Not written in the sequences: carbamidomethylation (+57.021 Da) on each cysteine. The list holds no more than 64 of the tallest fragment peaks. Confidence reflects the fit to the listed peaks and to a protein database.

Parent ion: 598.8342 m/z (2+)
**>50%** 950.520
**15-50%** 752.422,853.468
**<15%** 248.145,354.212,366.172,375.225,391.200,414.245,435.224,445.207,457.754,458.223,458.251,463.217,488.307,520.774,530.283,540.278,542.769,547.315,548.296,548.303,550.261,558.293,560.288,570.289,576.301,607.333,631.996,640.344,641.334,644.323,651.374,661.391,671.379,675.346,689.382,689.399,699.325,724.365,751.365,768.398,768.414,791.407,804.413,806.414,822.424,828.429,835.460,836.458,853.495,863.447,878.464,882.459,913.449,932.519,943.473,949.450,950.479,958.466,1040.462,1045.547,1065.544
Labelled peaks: 375.225 y(3), 488.307 y(4), 651.374 y(5), 752.422 y(6), 853.468 y(7), 950.520 y(8), 835.460 y(7)-H2O, 932.519 y(8)-H2O, 463.217 int. PTTY, 576.301 int. PTTYL
What it could be: {"VFPTTYLLDK": "firm, 99%"}
Chemical formula: C58H89N11O16
Theoretical neutral mass: 1195.6489 Da
Share of listed intensity explained: 61%
Bond coverage: 6 of 9
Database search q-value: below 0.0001
Measured neutral mass: 1195.654 Da
Residues the ladder does not order: V1-F2, L8-K10

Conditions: The sample was taken from Chryseobacterium nematophagum. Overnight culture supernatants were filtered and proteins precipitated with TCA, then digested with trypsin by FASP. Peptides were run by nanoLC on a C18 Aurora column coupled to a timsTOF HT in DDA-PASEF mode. The sample was digested using trypsin. The peptides were measured on timsTOF HT.